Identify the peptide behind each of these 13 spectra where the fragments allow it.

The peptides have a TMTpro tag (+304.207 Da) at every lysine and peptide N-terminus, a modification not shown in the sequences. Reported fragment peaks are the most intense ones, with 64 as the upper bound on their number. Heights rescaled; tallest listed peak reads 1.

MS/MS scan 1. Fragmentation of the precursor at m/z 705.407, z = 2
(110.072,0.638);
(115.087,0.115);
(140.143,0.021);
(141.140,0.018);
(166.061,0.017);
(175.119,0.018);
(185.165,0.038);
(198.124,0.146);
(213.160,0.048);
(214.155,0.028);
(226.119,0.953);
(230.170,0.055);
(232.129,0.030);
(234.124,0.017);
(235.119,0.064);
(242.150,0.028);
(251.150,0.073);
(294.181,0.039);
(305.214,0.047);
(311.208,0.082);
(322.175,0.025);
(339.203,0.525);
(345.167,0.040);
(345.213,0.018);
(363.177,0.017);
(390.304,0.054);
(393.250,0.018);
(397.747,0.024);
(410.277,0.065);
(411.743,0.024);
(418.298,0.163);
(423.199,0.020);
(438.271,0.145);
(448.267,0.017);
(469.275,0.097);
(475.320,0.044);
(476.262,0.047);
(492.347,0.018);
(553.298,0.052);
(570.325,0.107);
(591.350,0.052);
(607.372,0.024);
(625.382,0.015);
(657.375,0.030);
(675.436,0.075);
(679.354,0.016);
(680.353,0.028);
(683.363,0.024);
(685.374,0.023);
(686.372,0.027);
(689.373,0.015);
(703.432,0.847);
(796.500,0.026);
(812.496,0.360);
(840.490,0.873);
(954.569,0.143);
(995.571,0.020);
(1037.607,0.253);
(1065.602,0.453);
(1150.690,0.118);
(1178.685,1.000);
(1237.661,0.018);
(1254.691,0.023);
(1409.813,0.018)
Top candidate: IGDLHPQIVN (prob. 99%)
Calculated mass: 1408.7999 Da; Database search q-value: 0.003; Source protein: Collagen alpha-3(VI) chain (COL6A3, P12111); Observed mass: 1408.799 Da; Residues the ladder does not order: D3-L4, V9-N10
Assignments:
m/z 110.072: imm. H
m/z 185.165: IV-CO internal
m/z 198.124: PQ-CO internal
m/z 213.160: IV internal
m/z 214.155: QI-CO internal
m/z 226.119: PQ internal
m/z 232.129: y2
m/z 235.119: HP internal
m/z 242.150: QI internal
m/z 251.150: LH internal
m/z 305.214: cleaved tag
m/z 339.203: PQI internal
m/z 345.213: y3
m/z 363.177: HPQ internal
m/z 390.304: a1
m/z 411.743: b5-H2O²⁺
m/z 418.298: b1
m/z 423.199: GDLH internal
m/z 438.271: PQIV internal
m/z 469.275: b6²⁺
m/z 475.320: b2
m/z 476.262: LHPQ internal
m/z 553.298: y5-NH3
m/z 570.325: y5
m/z 675.436: a4
m/z 703.432: b4
m/z 812.496: a5
m/z 840.490: b5
m/z 1037.607: a7
m/z 1065.602: b7
m/z 1150.690: a8
m/z 1178.685: b8
m/z 1409.813: precursor

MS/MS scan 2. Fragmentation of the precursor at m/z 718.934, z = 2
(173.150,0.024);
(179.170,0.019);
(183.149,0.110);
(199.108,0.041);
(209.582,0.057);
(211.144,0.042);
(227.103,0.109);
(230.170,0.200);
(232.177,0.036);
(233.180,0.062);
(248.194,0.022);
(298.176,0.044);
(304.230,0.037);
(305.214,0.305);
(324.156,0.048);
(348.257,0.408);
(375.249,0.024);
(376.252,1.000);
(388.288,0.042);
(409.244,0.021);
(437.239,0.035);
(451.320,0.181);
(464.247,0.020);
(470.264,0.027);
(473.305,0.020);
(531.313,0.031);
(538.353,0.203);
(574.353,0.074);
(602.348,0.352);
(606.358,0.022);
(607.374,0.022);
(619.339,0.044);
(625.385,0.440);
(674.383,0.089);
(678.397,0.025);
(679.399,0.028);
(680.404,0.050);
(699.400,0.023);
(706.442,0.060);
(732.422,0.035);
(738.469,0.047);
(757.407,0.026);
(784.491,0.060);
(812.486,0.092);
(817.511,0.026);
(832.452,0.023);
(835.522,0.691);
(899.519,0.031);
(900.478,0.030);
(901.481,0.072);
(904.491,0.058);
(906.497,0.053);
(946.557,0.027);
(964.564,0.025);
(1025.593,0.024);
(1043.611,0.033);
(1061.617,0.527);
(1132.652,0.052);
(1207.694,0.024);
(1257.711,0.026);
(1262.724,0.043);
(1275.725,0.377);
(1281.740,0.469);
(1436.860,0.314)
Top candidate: APEPISSK (prob. 99%)
Calculated mass: 1435.8532 Da; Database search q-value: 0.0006; Source protein: Titin (TTN, Q8WZ42); Observed mass: 1435.853 Da; Residues the ladder does not order: none
Assignments:
m/z 183.149: PI-CO internal
m/z 199.108: PE-CO internal
m/z 211.144: PI internal
m/z 227.103: PE internal
m/z 298.176: PIS internal
m/z 305.214: cleaved tag
m/z 324.156: PEP internal
m/z 348.257: a1
m/z 376.252: b1
m/z 437.239: PEPI internal
m/z 451.320: y1
m/z 473.305: b2
m/z 531.313: y7²⁺
m/z 538.353: y2
m/z 574.353: a3
m/z 602.348: b3
m/z 607.374: y3-H2O
m/z 625.385: y3
m/z 699.400: b4
m/z 738.469: y4
m/z 784.491: a5
m/z 812.486: b5
m/z 817.511: y5-H2O
m/z 835.522: y5
m/z 899.519: b6
m/z 946.557: y6-H2O
m/z 964.564: y6
m/z 1043.611: y7-H2O
m/z 1061.617: y7
m/z 1436.860: precursor

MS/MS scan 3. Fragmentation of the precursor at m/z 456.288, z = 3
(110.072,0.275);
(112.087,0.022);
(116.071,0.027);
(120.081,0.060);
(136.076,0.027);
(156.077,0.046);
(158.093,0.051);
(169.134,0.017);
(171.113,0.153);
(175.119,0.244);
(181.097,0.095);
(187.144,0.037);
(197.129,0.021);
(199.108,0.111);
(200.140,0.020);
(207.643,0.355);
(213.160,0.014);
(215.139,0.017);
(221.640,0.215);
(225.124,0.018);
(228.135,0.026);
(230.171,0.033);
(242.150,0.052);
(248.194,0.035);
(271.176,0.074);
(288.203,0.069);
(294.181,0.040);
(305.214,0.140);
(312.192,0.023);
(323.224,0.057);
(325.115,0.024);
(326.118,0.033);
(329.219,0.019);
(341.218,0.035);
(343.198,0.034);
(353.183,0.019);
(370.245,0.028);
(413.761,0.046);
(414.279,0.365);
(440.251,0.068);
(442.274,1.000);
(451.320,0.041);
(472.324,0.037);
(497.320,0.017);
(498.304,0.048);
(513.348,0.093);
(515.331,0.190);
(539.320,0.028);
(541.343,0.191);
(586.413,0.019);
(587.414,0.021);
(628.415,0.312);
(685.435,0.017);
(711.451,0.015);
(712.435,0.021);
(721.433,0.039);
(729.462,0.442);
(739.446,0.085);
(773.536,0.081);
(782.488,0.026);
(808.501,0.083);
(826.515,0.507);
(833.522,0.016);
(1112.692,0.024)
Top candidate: no reliable match
Observed mass: 1365.842 Da

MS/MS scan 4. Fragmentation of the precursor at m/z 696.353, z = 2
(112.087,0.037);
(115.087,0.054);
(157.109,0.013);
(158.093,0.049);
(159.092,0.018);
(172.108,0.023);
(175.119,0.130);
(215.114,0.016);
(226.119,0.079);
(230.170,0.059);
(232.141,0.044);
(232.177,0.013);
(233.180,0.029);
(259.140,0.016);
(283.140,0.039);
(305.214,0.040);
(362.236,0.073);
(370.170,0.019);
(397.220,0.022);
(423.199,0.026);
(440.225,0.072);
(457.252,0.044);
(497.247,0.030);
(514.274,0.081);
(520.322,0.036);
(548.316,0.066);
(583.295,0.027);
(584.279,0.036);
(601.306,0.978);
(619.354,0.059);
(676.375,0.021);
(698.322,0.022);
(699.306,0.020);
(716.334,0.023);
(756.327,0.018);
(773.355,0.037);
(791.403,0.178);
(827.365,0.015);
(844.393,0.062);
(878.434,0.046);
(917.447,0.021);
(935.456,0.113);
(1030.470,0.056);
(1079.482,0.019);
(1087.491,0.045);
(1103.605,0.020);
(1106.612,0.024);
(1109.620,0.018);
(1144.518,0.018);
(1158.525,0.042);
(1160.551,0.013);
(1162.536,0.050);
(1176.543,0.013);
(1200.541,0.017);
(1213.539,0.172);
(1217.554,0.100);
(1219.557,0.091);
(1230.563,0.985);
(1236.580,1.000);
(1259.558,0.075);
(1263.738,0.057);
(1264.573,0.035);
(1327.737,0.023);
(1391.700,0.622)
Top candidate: GWAGDSGPQGR (prob. 99%)
Calculated mass: 1390.6914 Da; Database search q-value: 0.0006; Source protein: Collagen alpha-2(IV) chain (COL4A2, P08572); Observed mass: 1390.691 Da; Residues the ladder does not order: P8-Q9
Assignments:
m/z 112.087: imm. R-NH3
m/z 157.109: y1-H2O
m/z 158.093: y1-NH3
m/z 159.092: imm. W
m/z 175.119: y1
m/z 215.114: y2-NH3
m/z 232.141: y2
m/z 283.140: GPQ internal
m/z 305.214: cleaved tag
m/z 362.236: b1
m/z 370.170: SGPQ internal
m/z 440.225: y4-NH3
m/z 457.252: y4
m/z 497.247: y5-NH3
m/z 514.274: y5
m/z 520.322: a2
m/z 548.316: b2
m/z 583.295: y6-H2O
m/z 584.279: y6-NH3
m/z 601.306: y6
m/z 619.354: b3
m/z 676.375: b4
m/z 698.322: y7-H2O
m/z 699.306: y7-NH3
m/z 716.334: y7
m/z 756.327: y8-NH3
m/z 773.355: y8
m/z 791.403: b5
m/z 827.365: y9-NH3
m/z 844.393: y9
m/z 878.434: b6
m/z 917.447: b7-H2O
m/z 935.456: b7
m/z 1030.470: y10
m/z 1391.700: precursor

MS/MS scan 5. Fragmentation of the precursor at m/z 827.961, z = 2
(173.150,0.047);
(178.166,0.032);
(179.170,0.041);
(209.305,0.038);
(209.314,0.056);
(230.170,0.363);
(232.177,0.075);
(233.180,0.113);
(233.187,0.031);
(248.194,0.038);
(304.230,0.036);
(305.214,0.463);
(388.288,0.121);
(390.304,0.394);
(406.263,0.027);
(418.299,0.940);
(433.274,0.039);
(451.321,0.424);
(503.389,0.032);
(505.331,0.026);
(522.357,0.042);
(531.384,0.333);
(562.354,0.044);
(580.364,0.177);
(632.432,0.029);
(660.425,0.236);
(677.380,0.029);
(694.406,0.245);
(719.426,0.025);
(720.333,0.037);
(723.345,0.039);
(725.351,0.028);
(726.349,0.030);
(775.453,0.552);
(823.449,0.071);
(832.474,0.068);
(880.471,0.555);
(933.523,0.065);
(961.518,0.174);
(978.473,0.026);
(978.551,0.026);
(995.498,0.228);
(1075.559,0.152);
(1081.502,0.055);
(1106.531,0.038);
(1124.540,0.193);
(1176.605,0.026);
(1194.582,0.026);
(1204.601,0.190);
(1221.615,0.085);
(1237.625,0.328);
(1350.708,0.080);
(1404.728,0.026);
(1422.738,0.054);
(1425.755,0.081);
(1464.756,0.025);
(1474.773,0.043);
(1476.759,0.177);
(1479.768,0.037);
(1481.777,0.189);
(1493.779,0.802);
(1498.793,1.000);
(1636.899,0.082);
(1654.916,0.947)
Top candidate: IIEN(+0.98)GENEK (prob. 99%)
Calculated mass: 1653.9071 Da; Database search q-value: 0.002; Source protein: Oligoribonuclease, mitochondrial (REXO2, Q9Y3B8); Observed mass: 1653.907 Da; Residues the ladder does not order: none
Assignments:
m/z 305.214: cleaved tag
m/z 390.304: a1
m/z 418.299: b1
m/z 451.321: y1
m/z 503.389: a2
m/z 531.384: b2
m/z 562.354: y2-H2O
m/z 580.364: y2
m/z 632.432: a3
m/z 660.425: b3
m/z 677.380: y3-NH3
m/z 694.406: y3
m/z 775.453: b4
m/z 823.449: y4
m/z 832.474: b5
m/z 880.471: y5
m/z 933.523: a6
m/z 961.518: b6
m/z 978.473: y6-NH3
m/z 995.498: y6
m/z 1075.559: b7
m/z 1106.531: y7-H2O
m/z 1124.540: y7
m/z 1176.605: a8
m/z 1204.601: b8
m/z 1237.625: y8
m/z 1654.916: precursor

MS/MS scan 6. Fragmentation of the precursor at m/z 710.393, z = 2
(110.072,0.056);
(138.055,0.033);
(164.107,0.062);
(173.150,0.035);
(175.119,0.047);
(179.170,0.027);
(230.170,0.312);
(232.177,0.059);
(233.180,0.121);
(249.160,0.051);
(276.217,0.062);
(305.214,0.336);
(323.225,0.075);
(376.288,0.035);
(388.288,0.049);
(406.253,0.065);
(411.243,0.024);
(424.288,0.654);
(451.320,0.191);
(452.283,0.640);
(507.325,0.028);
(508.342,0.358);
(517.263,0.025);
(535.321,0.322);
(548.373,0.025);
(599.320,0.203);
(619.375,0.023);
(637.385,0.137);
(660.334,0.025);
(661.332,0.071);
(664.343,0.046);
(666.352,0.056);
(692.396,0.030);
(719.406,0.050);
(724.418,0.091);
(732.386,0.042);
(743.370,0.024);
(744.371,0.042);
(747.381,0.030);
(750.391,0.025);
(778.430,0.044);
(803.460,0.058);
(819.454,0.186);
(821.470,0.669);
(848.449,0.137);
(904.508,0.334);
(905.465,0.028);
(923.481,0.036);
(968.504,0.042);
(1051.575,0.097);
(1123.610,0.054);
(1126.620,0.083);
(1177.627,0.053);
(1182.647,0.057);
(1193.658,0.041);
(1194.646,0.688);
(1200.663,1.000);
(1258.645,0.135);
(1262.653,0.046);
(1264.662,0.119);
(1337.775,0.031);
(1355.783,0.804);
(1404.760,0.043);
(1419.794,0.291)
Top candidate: FM(+15.99)PSEGK (prob. 99%)
Calculated mass: 1418.7725 Da; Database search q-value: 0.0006; Observed mass: 1418.771 Da; Residues the ladder does not order: none
Assignments:
m/z 305.214: cleaved tag
m/z 411.243: y5²⁺
m/z 424.288: a1
m/z 451.320: y1
m/z 452.283: b1
m/z 508.342: y2
m/z 535.321: b2-CH4SO
m/z 599.320: b2
m/z 619.375: y3-H2O
m/z 637.385: y3
m/z 719.406: b4-CH4SO
m/z 724.418: y4
m/z 803.460: y5-H2O
m/z 821.470: y5
m/z 848.449: b5-CH4SO
m/z 904.508: y6-CH4SO
m/z 905.465: b6-CH4SO
m/z 968.504: y6

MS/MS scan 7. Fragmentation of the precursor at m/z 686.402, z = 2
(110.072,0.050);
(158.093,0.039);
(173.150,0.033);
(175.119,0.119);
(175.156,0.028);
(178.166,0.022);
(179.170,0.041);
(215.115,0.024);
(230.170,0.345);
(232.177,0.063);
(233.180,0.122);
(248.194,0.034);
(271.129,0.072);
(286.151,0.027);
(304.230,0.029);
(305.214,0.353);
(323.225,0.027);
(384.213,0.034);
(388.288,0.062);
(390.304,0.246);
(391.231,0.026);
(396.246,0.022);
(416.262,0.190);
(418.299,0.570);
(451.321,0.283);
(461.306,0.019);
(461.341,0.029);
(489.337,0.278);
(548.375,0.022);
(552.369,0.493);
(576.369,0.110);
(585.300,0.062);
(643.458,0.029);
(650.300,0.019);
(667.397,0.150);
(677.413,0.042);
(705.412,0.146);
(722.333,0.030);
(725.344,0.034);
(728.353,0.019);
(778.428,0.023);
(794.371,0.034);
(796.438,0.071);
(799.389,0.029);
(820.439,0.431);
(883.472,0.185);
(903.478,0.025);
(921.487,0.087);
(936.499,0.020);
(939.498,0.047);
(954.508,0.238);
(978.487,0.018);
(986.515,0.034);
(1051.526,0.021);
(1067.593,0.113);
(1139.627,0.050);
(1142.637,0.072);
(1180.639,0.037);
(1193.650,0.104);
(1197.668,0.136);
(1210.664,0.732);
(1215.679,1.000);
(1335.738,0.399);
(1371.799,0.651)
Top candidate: LASEDTK (prob. 99%)
Calculated mass: 1370.7902 Da; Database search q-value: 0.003; Source protein: Beta-1,3-glucosyltransferase (B3GLCT, Q6Y288); Observed mass: 1370.789 Da; Residues the ladder does not order: none
Assignments:
m/z 305.214: cleaved tag
m/z 390.304: a1
m/z 418.299: b1
m/z 451.321: y1
m/z 461.341: a2
m/z 489.337: b2
m/z 548.375: a3
m/z 552.369: y2
m/z 576.369: b3
m/z 667.397: y3
m/z 677.413: a4
m/z 705.412: b4
m/z 778.428: y4-H2O
m/z 796.438: y4
m/z 820.439: b5
m/z 883.472: y5
m/z 903.478: b6-H2O
m/z 921.487: b6
m/z 936.499: y6-H2O
m/z 954.508: y6
m/z 1371.799: precursor

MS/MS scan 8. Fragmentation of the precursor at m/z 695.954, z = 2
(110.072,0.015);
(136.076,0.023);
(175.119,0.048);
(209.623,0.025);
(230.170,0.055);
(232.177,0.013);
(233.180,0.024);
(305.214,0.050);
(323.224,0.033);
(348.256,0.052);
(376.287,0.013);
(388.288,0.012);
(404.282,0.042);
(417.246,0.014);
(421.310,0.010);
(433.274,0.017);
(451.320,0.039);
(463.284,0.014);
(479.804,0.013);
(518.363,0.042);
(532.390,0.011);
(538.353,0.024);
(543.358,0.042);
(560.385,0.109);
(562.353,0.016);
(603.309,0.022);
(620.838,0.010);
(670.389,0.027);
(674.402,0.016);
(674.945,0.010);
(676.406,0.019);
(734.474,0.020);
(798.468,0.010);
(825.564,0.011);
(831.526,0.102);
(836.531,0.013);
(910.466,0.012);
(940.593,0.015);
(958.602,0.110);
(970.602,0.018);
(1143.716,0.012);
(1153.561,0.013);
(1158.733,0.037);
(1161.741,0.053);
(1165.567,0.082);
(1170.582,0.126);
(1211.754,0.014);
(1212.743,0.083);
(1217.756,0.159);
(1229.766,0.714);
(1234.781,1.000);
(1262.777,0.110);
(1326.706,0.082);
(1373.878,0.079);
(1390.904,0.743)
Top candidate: VRPPVSK (prob. 75%)
Observed mass: 1389.893 Da
Assignments:
m/z 305.214: cleaved tag
m/z 376.287: a1
m/z 404.282: b1
m/z 451.320: y1
m/z 532.390: a2
m/z 538.353: y2
m/z 543.358: b2-NH3
m/z 560.385: b2
m/z 734.474: y4
m/z 831.526: y5
m/z 836.531: b5-NH3
m/z 940.593: b6
m/z 970.602: y6-NH3
m/z 1390.904: precursor

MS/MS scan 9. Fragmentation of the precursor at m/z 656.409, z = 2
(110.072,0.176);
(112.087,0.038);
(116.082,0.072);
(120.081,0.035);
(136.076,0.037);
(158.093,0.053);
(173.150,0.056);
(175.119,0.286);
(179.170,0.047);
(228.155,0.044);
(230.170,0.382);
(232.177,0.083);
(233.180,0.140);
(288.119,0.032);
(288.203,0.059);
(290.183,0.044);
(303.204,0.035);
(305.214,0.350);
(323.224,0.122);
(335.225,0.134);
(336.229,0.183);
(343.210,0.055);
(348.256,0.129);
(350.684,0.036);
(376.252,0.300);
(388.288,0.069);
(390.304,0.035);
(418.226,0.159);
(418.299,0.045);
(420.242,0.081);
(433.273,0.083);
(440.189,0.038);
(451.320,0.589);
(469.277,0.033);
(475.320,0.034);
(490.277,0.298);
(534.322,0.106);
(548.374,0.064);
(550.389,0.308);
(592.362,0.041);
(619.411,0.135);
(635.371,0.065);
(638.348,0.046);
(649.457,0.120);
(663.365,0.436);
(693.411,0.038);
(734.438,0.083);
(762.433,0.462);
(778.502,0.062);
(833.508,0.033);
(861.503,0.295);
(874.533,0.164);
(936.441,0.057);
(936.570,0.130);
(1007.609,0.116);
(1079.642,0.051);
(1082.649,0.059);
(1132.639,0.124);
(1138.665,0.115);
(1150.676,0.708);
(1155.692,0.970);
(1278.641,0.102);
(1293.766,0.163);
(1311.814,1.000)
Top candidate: AGTEVVK (prob. 99%)
Calculated mass: 1310.8055 Da; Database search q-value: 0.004; Source protein: Malate dehydrogenase, mitochondrial (MDH2, P40926); Observed mass: 1310.803 Da; Residues the ladder does not order: none
Assignments:
m/z 288.119: GTE internal
m/z 305.214: cleaved tag
m/z 348.256: a1
m/z 376.252: b1
m/z 433.273: b2
m/z 451.320: y1
m/z 534.322: b3
m/z 550.389: y2
m/z 635.371: a4
m/z 649.457: y3
m/z 663.365: b4
m/z 734.438: a5
m/z 762.433: b5
m/z 778.502: y4
m/z 833.508: a6
m/z 861.503: b6
m/z 936.570: y6
m/z 1311.814: precursor

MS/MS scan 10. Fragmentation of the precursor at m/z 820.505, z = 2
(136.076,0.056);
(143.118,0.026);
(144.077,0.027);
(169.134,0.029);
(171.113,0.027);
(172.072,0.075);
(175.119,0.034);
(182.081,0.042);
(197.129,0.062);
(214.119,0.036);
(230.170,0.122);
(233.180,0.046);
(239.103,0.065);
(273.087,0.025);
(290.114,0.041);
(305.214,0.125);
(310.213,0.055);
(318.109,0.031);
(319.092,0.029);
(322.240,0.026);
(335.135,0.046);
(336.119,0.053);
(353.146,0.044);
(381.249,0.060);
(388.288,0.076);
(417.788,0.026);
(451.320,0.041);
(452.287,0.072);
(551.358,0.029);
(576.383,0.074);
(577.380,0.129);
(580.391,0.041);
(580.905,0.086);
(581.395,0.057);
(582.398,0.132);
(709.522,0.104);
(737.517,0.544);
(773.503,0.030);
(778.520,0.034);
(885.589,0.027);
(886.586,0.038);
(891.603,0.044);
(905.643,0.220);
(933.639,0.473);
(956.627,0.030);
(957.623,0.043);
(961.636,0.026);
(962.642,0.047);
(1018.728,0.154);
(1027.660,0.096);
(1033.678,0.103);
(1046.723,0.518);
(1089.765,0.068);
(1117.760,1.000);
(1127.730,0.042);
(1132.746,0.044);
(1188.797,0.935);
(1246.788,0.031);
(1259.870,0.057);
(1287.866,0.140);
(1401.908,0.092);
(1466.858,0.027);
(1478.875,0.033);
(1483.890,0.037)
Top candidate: KPVIAAVNGY (prob. 99%)
Calculated mass: 1638.9954 Da; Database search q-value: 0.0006; Source protein: Enoyl-CoA hydratase, mitochondrial (ECHS1, P30084); Observed mass: 1638.995 Da; Residues the ladder does not order: P2-V3
Assignments:
m/z 136.076: imm. Y
m/z 143.118: AV-CO internal
m/z 144.077: NG-CO internal
m/z 169.134: PV-CO internal
m/z 171.113: AV internal
m/z 172.072: NG internal
m/z 182.081: y1
m/z 197.129: PV internal
m/z 214.119: VN internal
m/z 239.103: y2
m/z 305.214: cleaved tag
m/z 310.213: PVI internal
m/z 335.135: y3-H2O
m/z 336.119: y3-NH3
m/z 353.146: y3
m/z 381.249: PVIA internal
m/z 452.287: PVIAA internal
m/z 551.358: PVIAAV internal
m/z 709.522: a1
m/z 737.517: b1
m/z 905.643: a3
m/z 933.639: b3
m/z 1018.728: a4
m/z 1046.723: b4
m/z 1089.765: a5
m/z 1117.760: b5
m/z 1188.797: b6
m/z 1259.870: a7
m/z 1287.866: b7
m/z 1401.908: b8

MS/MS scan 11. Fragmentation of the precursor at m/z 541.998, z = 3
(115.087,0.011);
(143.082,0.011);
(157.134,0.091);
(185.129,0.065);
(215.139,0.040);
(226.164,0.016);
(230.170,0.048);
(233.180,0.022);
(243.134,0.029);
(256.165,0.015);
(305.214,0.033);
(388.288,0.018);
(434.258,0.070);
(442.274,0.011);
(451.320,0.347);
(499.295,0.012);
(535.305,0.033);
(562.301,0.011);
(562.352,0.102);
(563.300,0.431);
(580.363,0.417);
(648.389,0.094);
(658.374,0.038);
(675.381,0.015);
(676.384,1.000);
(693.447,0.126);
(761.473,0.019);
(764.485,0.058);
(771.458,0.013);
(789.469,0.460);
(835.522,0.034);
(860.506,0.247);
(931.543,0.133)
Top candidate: Q(+0.98)EILAALEK (prob. 99%)
Calculated mass: 1622.9740 Da; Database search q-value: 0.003; Source protein: Prosaposin (PSAP, P07602); Observed mass: 1622.972 Da; Residues the ladder does not order: none
Assignments:
m/z 115.087: AA-CO internal
m/z 143.082: AA internal
m/z 157.134: LA-CO internal
m/z 185.129: LA internal
m/z 215.139: EI-CO internal
m/z 226.164: y1²⁺
m/z 243.134: EI internal
m/z 256.165: LAA internal
m/z 305.214: cleaved tag
m/z 434.258: b1
m/z 451.320: y1
m/z 535.305: a2
m/z 562.352: y2-H2O
m/z 563.300: b2
m/z 580.363: y2
m/z 648.389: a3
m/z 658.374: b3-H2O
m/z 676.384: b3
m/z 693.447: y3
m/z 761.473: a4
m/z 764.485: y4
m/z 771.458: b4-H2O
m/z 789.469: b4
m/z 835.522: y5
m/z 860.506: b5
m/z 931.543: b6

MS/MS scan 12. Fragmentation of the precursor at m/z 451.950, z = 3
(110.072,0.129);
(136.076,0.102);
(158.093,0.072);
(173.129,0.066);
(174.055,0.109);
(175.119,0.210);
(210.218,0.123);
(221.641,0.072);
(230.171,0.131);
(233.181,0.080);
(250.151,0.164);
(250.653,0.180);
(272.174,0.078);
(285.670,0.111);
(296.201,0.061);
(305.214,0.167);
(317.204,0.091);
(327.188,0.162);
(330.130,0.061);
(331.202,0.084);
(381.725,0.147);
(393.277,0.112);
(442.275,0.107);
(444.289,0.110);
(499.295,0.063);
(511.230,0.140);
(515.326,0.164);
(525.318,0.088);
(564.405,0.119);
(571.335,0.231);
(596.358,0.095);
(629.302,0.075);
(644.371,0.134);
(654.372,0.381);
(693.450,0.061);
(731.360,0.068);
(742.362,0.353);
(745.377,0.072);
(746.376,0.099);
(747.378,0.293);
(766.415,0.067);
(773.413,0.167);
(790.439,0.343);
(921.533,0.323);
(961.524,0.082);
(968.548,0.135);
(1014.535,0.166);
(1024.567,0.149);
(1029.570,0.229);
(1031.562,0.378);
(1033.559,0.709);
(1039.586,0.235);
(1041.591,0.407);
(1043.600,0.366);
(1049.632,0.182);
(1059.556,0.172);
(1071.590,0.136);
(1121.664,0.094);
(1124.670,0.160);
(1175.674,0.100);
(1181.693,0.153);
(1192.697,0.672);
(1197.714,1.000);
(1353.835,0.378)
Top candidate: unknown
Observed mass: 1352.828 Da

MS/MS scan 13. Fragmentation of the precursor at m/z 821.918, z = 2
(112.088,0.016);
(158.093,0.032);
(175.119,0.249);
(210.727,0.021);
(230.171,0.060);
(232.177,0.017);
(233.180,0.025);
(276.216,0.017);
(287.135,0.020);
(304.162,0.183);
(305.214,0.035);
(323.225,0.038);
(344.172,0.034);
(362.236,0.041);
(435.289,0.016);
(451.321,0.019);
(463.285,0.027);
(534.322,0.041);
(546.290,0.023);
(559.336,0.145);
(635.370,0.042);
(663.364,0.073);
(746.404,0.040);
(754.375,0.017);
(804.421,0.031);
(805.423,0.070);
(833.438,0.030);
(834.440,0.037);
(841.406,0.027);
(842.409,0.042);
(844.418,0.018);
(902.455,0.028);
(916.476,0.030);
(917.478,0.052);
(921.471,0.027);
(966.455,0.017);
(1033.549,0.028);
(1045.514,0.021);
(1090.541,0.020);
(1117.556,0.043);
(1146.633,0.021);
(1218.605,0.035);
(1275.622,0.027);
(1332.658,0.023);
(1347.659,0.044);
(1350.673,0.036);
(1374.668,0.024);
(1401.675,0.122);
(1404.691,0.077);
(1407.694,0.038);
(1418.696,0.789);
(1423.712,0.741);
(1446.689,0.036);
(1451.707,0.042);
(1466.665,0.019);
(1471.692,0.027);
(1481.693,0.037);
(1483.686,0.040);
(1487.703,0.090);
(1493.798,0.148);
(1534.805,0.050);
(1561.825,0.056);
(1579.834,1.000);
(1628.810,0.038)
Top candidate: GTAEM(+15.99)SSILEER (prob. 90%)
Calculated mass: 1641.8204 Da; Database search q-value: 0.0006; Source protein: ATP synthase F(1) complex subunit alpha, mitochondrial (ATP5F1A, P25705); Observed mass: 1641.821 Da; Residues the ladder does not order: S7-I8, L9-E10
Assignments:
m/z 112.088: imm. R-NH3
m/z 158.093: y1-NH3
m/z 175.119: y1
m/z 287.135: y2-NH3
m/z 304.162: y2
m/z 305.214: cleaved tag
m/z 362.236: b1
m/z 435.289: a2
m/z 463.285: b2
m/z 534.322: b3
m/z 546.290: y4
m/z 635.370: a4
m/z 663.364: b4
m/z 746.404: y6
m/z 833.438: y7
m/z 916.476: y8-CH4SO
m/z 966.455: b7-H2O
m/z 1033.549: b8-CH4SO
m/z 1045.514: y9-CH4SO
m/z 1146.633: b9-CH4SO

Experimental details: This sample is of Homo sapiens origin. The protein sample was treated with trypsin for digestion. Recorded on Q Exactive HF-X. Where isotope peaks gave a fragment's charge, it was converted to its singly charged m/z.